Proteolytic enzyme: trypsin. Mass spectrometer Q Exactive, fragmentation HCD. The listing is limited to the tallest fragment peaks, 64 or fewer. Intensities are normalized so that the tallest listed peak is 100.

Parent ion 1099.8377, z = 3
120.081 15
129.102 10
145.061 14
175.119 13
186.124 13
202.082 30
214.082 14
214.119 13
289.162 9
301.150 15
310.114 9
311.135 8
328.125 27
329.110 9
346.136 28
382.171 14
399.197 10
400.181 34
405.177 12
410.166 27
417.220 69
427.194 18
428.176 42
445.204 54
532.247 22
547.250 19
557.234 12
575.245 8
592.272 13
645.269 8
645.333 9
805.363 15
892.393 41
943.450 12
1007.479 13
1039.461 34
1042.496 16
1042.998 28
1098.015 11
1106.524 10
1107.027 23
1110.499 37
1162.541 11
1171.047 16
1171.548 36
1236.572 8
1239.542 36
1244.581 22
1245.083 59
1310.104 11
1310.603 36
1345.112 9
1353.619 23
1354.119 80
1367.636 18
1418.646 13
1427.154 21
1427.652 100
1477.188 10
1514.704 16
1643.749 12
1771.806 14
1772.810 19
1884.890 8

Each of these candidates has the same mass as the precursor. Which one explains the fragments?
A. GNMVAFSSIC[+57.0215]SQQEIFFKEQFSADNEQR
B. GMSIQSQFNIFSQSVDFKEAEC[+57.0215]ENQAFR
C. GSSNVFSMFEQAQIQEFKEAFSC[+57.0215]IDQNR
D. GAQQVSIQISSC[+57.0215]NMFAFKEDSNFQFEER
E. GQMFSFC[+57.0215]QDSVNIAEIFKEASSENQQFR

C, sequence GSSNVFSMFEQAQIQEFKEAFSC[+57.0215]IDQNR. Matched b and y fragment ions: 1 for A, 2 for B, 26 for C, 1 for D and 1 for E.

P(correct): 99%
Peak labels:
120.081 Imm-F
145.061 b2
175.119 y1
186.124 int(NV-CO)
202.082 int(SN)
214.082 b3-H2O
214.119 int(NV)
289.162 y2
301.150 int(SNV)
328.125 b4-H2O
329.110 b4-NH3
346.136 b4
405.177 int(FEQ)
417.220 y3
427.194 b5-H2O
428.176 b5-NH3
445.204 b5
532.247 y4
575.245 b6-NH3
592.272 b6
645.333 y5
805.363 y6
892.393 y7
1039.461 y8
1042.496 y17++
1042.998 y17++ M+1
1098.015 y18-NH3++
1106.524 y18++
1107.027 y18++ M+1
1110.499 y9
1162.541 y19-NH3++
1171.047 y19++
1171.548 y19++ M+1
1239.542 y10
1244.581 y20++
1245.083 y20++ M+1
1310.104 y21++
1345.112 y22-NH3++
1353.619 y22++
1367.636 y11
1418.646 y23-NH3++
1427.154 y23++
1514.704 y12
1643.749 y13
1771.806 y14
1772.810 y14 M+1
1884.890 y15